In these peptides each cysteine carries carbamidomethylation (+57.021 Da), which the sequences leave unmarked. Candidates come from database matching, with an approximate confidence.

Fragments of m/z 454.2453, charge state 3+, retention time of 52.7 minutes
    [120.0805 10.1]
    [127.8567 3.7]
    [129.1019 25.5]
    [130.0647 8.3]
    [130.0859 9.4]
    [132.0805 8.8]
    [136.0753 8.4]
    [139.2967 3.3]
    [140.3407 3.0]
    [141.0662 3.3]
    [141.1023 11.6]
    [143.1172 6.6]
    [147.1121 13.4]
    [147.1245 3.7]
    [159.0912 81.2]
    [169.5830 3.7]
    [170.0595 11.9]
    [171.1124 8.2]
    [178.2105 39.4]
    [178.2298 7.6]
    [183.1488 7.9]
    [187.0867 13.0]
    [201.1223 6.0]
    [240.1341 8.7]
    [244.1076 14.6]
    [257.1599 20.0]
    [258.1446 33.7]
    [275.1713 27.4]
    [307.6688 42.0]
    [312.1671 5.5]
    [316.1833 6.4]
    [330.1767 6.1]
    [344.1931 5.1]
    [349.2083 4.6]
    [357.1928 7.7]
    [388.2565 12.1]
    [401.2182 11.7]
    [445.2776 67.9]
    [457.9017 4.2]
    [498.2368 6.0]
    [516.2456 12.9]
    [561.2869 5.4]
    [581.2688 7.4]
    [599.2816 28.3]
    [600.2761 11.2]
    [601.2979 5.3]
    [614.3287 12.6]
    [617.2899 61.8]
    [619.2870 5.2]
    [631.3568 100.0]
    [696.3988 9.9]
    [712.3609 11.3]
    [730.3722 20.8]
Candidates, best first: {"K(+114.04)SADTLWGIQK": "confident"}
Modifications: a diglycine remnant of ubiquitin on K1
Chemical formula: C60H97N17O19
Precursor error: -0.4 ppm
Share of listed intensity explained: 75%
Bond coverage: 9 of 10
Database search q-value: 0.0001
Protein: L-lactate dehydrogenase A chain (LDHA, P00338)
Organism: Homo sapiens
Neutral mass: 1359.714 Da
Order taken from the database: K1-S2
Peak identities:
147.1121	y1
275.1713	y2
388.2565	y3
445.2776	y4
631.3568	y5
316.1833	y5++
330.1767	b2
401.2182	b3
516.2456	b4
617.2899	b5
730.3722	b6
129.1019	y1-H2O
130.0859	y1-NH3
257.1599	y2-H2O
258.1446	y2-NH3
614.3287	y5-NH3
307.6688	y5-NH3++
312.1671	b2-H2O
498.2368	b4-H2O
599.2816	b5-H2O
712.3609	b6-H2O
143.1172	GI-CO internal
171.1124	GI internal
244.1076	WG internal
357.1928	LWG internal
159.0912	imm W

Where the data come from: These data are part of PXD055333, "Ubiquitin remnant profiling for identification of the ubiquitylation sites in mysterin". The sample was obtained from Homo sapiens. Proteins were subjected to digestion with trypsin. Mass spectrometer Orbitrap Fusion Lumos, fragmentation HCD.